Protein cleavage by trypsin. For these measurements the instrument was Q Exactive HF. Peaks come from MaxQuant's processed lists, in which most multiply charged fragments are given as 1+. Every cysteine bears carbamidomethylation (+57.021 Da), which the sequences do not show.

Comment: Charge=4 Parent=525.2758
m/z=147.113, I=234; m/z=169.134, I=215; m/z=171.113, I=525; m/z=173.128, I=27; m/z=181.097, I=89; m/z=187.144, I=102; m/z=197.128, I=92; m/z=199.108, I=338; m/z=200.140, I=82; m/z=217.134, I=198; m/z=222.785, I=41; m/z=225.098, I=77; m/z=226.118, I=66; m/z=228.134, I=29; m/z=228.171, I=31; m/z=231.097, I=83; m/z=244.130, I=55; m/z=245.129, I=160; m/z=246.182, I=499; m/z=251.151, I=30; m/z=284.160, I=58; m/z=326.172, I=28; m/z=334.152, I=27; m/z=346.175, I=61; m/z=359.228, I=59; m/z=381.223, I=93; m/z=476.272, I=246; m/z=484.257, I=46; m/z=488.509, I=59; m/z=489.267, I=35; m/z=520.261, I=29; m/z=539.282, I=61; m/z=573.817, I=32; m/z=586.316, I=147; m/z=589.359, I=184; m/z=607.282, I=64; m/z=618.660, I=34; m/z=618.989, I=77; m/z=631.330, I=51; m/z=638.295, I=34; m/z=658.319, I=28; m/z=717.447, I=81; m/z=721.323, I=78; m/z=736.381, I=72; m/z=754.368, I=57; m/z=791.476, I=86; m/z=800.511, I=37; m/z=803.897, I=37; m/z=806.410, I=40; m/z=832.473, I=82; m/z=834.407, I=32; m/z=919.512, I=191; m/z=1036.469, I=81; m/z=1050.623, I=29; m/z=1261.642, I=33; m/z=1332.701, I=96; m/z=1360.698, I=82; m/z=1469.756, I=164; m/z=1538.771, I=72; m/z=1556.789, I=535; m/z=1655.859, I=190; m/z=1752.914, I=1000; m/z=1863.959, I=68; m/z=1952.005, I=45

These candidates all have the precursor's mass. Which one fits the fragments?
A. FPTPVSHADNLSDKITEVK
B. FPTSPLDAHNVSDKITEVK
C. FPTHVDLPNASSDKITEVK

(A)
Totals of matched b and y ions: 19 for A, 13 for B and 14 for C.

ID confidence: 99%
Assigned peaks: 147.11 y1; 169.13 internal PV-28; 171.11 internal PT-28; 181.10 internal PT-18; 197.13 internal PV; 199.11 internal PT; 200.14 internal NL-28; 217.13 a2; 225.10 internal SH; 228.13 internal NL; 228.17 y2-18; 231.10 internal TE; 244.13 internal DK; 245.13 b2; 246.18 y2; 284.16 internal PVS; 346.18 b3; 359.23 y6^2; 476.27 y4; 488.51 y18^4; 573.82 y10^2; 589.36 y5; 607.28 internal PVSHAD; 618.66 y17^3; 631.33 y11^2; 717.45 y6; 832.47 y7; 919.51 y8; 1332.70 y12; 1469.76 y13; 1538.77 y14-18; 1556.79 y14; 1655.86 y15; 1752.91 y16; 1952.01 b18